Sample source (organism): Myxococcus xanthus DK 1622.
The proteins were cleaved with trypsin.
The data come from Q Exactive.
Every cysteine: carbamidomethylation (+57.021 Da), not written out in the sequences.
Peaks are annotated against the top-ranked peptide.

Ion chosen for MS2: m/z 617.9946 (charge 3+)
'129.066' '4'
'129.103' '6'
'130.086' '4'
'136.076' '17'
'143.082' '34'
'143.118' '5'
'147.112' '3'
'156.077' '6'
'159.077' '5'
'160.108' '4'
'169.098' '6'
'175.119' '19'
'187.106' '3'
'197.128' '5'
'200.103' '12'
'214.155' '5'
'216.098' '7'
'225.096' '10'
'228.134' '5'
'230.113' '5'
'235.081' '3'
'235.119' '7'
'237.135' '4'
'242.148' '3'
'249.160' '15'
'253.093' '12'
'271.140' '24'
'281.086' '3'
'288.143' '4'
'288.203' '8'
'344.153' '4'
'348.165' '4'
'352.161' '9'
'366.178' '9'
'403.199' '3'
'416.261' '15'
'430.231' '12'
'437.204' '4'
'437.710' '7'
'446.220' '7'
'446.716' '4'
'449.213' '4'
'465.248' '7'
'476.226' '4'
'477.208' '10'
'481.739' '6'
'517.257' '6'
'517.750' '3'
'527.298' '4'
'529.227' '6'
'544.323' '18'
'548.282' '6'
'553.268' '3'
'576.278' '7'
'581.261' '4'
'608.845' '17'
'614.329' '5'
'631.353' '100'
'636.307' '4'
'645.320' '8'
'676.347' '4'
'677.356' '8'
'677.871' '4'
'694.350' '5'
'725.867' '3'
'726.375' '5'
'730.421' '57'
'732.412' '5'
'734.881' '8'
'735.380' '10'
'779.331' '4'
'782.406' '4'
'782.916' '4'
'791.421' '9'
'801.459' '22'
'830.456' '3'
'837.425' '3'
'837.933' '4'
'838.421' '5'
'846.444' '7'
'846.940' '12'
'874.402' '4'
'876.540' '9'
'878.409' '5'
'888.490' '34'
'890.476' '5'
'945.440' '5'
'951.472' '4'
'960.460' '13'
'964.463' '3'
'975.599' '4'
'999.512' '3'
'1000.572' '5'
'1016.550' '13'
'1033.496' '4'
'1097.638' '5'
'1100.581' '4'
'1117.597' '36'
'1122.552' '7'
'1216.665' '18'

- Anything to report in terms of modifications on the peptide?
  Yes. Modification(s): deamidation on N5.

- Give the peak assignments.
  b2 at 143.082, SA internal at 159.077, VS-H2O internal at 169.098, y1 at 175.119, VS internal at 187.106, AQ internal at 200.103, QS internal at 216.098, N(deam)H-CO internal at 225.096, TQ internal at 230.113, HV internal at 237.135, N(deam)H internal at 253.093, b3 at 271.140, y2 at 288.203, N(deam)HV internal at 352.161, LN(deam)H internal at 366.178, y3 at 416.261, LN(deam)HV internal at 465.248, b10-H2O 2+ at 517.257, b10-NH3 2+ at 517.750, y4-NH3 at 527.298, y4 at 544.323, b11-NH3 2+ at 553.268, y5-NH3 at 614.329, y5 at 631.353, b6 at 636.307, y13-H2O 2+ at 725.867, y13-H2O 2+ 13C at 726.375, y6 at 730.421, y13 2+ at 734.881, b7 at 735.380, y14-NH3 2+ at 782.916, y14 2+ at 791.421, y7 at 801.459, y15-H2O 2+ at 846.444, y15-NH3 2+ at 846.940, y8 at 888.490, y9 at 1016.550, y10 at 1117.597, b11 at 1122.552, y11 at 1216.665

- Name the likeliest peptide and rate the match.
  AAQLN(deam)HVTQSAVSQQIR [very high]

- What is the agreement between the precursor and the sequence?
  m/z (calc) = 617.9939; error = +1.1 ppm.

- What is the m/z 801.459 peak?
  The ion y7 accounts for m/z 801.459: the last 7 residues (AVSQQIR), charge 1+.

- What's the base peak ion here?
  The peak at m/z 631.353 is y5: the last 5 residues (SQQIR), charge 1+.